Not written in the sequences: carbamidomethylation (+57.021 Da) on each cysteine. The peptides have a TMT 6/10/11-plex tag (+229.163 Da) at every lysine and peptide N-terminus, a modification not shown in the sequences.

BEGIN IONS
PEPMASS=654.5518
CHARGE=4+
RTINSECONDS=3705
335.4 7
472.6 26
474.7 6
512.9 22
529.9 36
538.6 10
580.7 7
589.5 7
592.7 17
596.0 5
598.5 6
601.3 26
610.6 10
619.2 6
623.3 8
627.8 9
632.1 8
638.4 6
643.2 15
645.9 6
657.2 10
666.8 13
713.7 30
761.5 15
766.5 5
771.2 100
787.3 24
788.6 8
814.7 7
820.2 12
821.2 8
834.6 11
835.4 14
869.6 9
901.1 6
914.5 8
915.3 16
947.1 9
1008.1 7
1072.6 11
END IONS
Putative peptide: YTGDKCELDQCWEHCR - 0.99
Calculated monoisotopic mass: 2614.1769 Da; Error: +0.5 ppm; Explained intensity: 50%; Bonds covered: 9 of 15; Taxon: Homo sapiens; Neutral mass: 2614.178 Da; Stretches of unproven order: Y1-C6, C15-R16
What each peak is: y2 at 335.4 | y7 2+ at 538.6 | b6 2+ at 592.7 | y8 2+ at 596.0 | y4 at 601.3 | a4 at 638.4 | b7 2+ at 657.2 | b8 2+ at 713.7 | b9 2+ at 771.2 | y5 at 787.3 | b10 2+ at 835.4 | b11 2+ at 915.3 | b12 2+ at 1008.1 | b13 2+ at 1072.6

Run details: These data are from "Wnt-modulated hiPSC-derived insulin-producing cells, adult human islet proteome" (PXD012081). The sample comes from Homo sapiens. Sample details: run type: fraction series; material: hiPSC-derived pancreatic endocrine cells and adult pancreatic islets (mixed in TMT pool); extract: basic pH reversed-phase peptide fraction. Digestion was done with trypsin. Precursors were fragmented using CID; instrument: Orbitrap Fusion. Fragments were measured at unit resolution, so match them within 0.5 m/z.